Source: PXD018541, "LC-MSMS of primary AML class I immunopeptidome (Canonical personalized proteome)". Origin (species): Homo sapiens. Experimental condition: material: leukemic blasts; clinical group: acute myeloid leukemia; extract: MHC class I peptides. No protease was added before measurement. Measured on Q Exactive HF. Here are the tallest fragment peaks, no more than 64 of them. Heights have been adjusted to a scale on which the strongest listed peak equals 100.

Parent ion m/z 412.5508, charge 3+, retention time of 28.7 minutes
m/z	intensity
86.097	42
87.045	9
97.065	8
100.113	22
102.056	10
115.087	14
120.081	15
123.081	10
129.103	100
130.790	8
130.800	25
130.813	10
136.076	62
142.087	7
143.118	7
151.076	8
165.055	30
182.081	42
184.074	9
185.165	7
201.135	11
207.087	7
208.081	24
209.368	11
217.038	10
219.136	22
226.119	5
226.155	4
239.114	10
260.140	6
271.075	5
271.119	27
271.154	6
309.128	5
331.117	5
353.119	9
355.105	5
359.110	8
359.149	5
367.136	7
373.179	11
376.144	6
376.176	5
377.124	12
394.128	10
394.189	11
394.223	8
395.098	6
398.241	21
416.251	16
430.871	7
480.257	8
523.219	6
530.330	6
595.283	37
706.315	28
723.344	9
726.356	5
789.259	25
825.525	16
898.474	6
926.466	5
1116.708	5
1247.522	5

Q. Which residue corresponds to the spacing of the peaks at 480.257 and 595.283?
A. Gap 115.026: aspartate (D), residue mass 115.027.

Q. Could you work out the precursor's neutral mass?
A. The calculation (m/z − 1.00728) × 3 returns 1234.631 Da.

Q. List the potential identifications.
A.
* KSLSPQDRAAY, confident

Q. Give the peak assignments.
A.
ion	m/z
imm L/I	86.097
imm Y	136.076
y1	182.081
b4-H2O	398.241
b4	416.251
y4	480.257
y5	595.283
y6-NH3	706.315
y6	723.344